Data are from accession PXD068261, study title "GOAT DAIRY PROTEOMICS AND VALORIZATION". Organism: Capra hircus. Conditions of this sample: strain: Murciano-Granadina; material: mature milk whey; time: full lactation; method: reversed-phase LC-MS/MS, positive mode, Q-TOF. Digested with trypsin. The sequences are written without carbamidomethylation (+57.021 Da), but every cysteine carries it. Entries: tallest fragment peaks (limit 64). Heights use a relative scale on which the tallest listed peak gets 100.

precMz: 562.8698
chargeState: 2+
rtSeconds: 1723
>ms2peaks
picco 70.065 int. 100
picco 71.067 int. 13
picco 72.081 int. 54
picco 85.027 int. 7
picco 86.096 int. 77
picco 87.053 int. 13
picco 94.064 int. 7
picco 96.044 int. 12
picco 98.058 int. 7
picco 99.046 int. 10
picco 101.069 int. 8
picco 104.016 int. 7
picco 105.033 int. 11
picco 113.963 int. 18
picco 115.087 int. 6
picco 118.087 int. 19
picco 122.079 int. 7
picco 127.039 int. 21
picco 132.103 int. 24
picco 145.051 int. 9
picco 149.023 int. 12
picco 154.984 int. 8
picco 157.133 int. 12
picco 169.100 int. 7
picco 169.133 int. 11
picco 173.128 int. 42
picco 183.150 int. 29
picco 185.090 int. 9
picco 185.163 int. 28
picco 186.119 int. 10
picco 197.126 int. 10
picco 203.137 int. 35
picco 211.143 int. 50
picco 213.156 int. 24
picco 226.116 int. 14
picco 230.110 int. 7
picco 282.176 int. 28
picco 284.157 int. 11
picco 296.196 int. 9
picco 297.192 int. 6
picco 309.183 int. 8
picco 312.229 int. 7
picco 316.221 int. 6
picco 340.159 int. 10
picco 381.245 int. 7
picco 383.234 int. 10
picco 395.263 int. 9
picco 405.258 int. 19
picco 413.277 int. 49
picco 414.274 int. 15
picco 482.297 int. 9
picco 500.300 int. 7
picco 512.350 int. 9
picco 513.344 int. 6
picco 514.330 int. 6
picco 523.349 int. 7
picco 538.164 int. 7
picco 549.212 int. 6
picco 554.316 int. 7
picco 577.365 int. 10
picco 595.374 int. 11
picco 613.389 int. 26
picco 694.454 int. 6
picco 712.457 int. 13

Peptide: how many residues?
Number of residues: 11.

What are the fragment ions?
- 70.07: imm(P)
- 72.08: imm(V)
- 86.10: imm(L/I)
- 132.10: y1
- 169.13: int(VP-CO)
- 183.15: int(PL-CO)
- 185.16: a2
- 197.13: int(VP)
- 203.14: y2
- 211.14: int(PL)
- 213.16: b2
- 312.23: b3
- 316.22: y3
- 381.25: b4-H2O
- 395.26: y4-H2O
- 413.28: y4
- 482.30: b5-H2O
- 500.30: b5
- 512.35: y5
- 595.37: b6-H2O
- 613.39: b6
- 694.45: b7-H2O
- 712.46: b7

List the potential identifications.
VLVSTLVPLAL
Estimated confidence: 99%

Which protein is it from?
Polymeric immunoglobulin receptor (A0A8C2R8E7), residues 642 to 652; number of other genes with the same peptide: 3.